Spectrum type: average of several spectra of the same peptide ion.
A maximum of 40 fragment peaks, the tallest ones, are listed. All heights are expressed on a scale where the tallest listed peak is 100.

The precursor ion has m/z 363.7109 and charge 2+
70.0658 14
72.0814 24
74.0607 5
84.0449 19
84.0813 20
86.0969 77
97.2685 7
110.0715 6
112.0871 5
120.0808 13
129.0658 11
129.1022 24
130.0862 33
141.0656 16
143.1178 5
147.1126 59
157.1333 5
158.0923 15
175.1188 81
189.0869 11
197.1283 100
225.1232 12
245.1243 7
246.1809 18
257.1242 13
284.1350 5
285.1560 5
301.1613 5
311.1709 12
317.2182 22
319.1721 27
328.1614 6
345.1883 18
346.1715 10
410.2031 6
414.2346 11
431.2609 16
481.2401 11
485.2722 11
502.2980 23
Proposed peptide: Q(pyro)LANAVK, almost certain
Explained intensity: 64%
Protein: Phospho-2-dehydro-3-deoxyheptonate aldolase, Phe-sensitive (aroG, P0AB91)
Species: Escherichia coli
Stretches of unproven order: Q1-L2
Ions assigned:
y1 147.1126
y2 246.1809
y3 317.2182
y4 431.2609
y5 502.2980
b2 225.1232
b4 410.2031
b5 481.2401
y1-H2O 129.1022
y1-NH3 130.0862
y4-NH3 414.2346
y5-NH3 485.2722
a1 84.0449
a2 197.1283
internal ANA 257.1242
internal NAV 285.1560
imm(V) 72.0814
imm(K-NH3) 84.0813
imm(L/I) 86.0969

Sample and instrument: The biological source of the sample is Escherichia coli. The fragments were produced by HCD.